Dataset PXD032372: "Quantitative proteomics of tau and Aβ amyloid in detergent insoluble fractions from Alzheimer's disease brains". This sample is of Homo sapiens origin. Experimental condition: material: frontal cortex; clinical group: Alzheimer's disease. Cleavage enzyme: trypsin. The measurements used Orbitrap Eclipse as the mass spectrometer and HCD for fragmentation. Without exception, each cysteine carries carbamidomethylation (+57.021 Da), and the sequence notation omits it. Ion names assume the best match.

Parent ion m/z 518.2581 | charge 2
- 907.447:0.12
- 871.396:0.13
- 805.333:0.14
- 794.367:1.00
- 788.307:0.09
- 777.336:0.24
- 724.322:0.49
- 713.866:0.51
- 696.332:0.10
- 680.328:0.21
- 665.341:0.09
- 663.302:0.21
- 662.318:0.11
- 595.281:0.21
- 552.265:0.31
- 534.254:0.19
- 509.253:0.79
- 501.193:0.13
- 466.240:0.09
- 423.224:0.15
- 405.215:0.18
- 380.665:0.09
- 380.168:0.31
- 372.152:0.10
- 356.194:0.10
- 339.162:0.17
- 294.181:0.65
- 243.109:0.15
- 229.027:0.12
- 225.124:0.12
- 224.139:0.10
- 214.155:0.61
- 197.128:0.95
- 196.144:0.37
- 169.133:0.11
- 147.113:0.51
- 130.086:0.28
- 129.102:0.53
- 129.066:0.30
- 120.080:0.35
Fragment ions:
  147.113 y1
  294.181 y2
  423.224 y3
  552.265 y4
  680.328 y5
  794.367 y6
  907.447 y7
  356.194 b3
  129.102 y1-H2O
  130.086 y1-NH3
  405.215 y3-H2O
  534.254 y4-H2O
  662.318 y5-H2O
  663.302 y5-NH3
  777.336 y6-NH3
  224.139 b2-H2O
  225.124 b2-NH3
  339.162 b3-NH3
  466.240 b4-H2O
  595.281 b5-H2O
  724.322 b6-H2O
  871.396 b7-H2O
  214.155 a2
  509.253 prec-H2O++
  243.109 internal NQ
  372.152 internal NQE
  501.193 internal NQEE
  120.080 Imm-F
Proposed peptide: QINQEEFK (firm, 99%)
Modifications: none
Formula: C45H70N12O16
Calculated monoisotopic mass: 1034.5033 Da
Precursor mass error: -1.6 ppm
Intensity explained: 72%
Cleavages seen: 7 of 7
Protein's organism: Homo sapiens
Precursor neutral mass: 1034.502 Da
Residues the ladder does not order: none